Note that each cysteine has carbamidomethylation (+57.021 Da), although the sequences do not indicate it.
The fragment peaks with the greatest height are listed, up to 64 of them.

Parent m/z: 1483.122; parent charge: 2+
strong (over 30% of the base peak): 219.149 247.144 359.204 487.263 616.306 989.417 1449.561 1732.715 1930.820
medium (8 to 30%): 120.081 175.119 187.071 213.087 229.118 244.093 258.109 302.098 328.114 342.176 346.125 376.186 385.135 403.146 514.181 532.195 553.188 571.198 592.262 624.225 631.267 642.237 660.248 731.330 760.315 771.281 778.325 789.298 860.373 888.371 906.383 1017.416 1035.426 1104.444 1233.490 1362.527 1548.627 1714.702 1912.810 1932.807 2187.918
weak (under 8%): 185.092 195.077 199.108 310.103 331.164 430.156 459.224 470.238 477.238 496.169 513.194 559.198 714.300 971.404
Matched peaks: 175.119 y1 +R, 359.204 y3 +PS, 487.263 y4 +Q, 616.306 y5 +E, 731.330 y6 +D, 860.373 y7 +E, 989.417 y8 +E, 1104.444 y9 +D, 1233.490 y10 +E, 1362.527 y11 +E, 1449.561 y12 +S, 1548.627 y13 +V, 1732.715 y15 +PS, 1930.820 y17 +PT, 2187.918 y20 +GAE, 247.144 b2 +FV, 376.186 b3 +E, 477.238 b4 +T, 592.262 b5 +D, 778.325 b7 +GE, 906.383 b9 +GA, 1035.426 b10 +E, 342.176 y3-NH3, 470.238 y4-NH3, 714.300 y6-NH3, 971.404 y8-H2O, 1714.702 y15-H2O, 1912.810 y17-H2O, 459.224 b4-H2O, 631.267 b6-H2O, 760.315 b7-H2O, 888.371 b9-H2O, 1017.416 b10-H2O, 219.149 a2, 185.092 internal-PS, 187.071 internal-GE, 199.108 internal-PT, 229.118 internal-VE, 244.093 internal-GEG, 258.109 internal-EQ, 302.098 internal-DGE, 328.114 internal-ETD-H2O, 346.125 internal-ETD, 403.146 internal-ETDG, 120.081 imm F
Peptide: FVETDGEGAEPTPSVSEEDEEDEQPSR 99%
Modified residues: none | Calculated mass: 2964.2268 Da | Share of listed intensity explained: 82% | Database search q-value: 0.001 | Precursor neutral mass: 2964.229 Da

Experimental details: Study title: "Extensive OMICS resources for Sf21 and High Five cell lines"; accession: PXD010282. Organisms in this study: Spodoptera frugiperda and Trichoplusia ni. Sample conditions: strain: Sf21; material: cells; extract: tryptic peptides, high pH reversed-phase prefractionated; method: MaxQuant Andromeda peak list, HCD FTMS. Proteolysis was carried out with trypsin. Where isotope peaks gave a fragment's charge, it was converted to its singly charged m/z.